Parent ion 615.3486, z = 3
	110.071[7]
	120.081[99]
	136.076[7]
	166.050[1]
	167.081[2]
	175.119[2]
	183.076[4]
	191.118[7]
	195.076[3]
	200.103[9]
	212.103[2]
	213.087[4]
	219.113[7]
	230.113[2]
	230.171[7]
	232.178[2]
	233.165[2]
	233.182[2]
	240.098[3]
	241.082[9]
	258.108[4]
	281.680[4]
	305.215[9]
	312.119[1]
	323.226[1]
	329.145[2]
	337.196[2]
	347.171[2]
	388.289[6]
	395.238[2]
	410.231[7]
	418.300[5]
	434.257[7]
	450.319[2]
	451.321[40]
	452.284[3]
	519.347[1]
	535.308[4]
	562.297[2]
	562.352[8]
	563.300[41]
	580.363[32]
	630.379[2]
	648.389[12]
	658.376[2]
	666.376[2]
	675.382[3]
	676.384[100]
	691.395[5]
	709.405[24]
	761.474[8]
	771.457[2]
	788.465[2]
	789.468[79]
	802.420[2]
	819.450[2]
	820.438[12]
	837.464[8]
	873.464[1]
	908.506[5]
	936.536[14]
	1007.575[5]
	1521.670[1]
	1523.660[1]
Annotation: 120.081 [Imm-F]; 191.118 [FA-28 internal]; 200.103 [AQ internal]; 219.113 [FA internal]; 230.113 [QE-28 internal]; 240.098 [QE-18 internal]; 258.108 [QE internal]; 281.680 [y2-18^2]; 305.215 [tag ion]; 329.145 [AQE internal]; 347.171 [FAQ internal]; 410.231 [y4-18^2]; 434.257 [b1]; 451.321 [y1]; 535.308 [a2]; 562.352 [y2-18]; 563.300 [b2]; 580.363 [y2]; 648.389 [a3]; 658.376 [b3-18]; 676.384 [b3]; 691.395 [y3-18]; 709.405 [y3]; 761.474 [a4]; 771.457 [b4-18]; 789.468 [b4]; 819.450 [y4-18]; 820.438 [y4-17]; 837.464 [y4]; 908.506 [y5]; 936.536 [b5]; 1007.575 [b6]
Suggested sequence: [TMTpro]-EELIFAQEEK[TMTpro]
Confidence: 99%
PTMs: a TMTpro tag on the N-terminus and a TMTpro tag on K10; Chemical formula: C71[13C]14H136N14[15N]4O26; Matched intensity: 86%; Cleavages seen: 9 of 9; Organism: Homo sapiens; Observed mass: 1843.024 Da; Order not fixed by the main ion series: none

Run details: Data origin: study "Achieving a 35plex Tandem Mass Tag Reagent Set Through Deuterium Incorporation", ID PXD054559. Sample species: Homo sapiens. Recorded for this sample: material: cells. Enzymatic digestion was performed using trypsin. The experiment used HCD for fragmentation.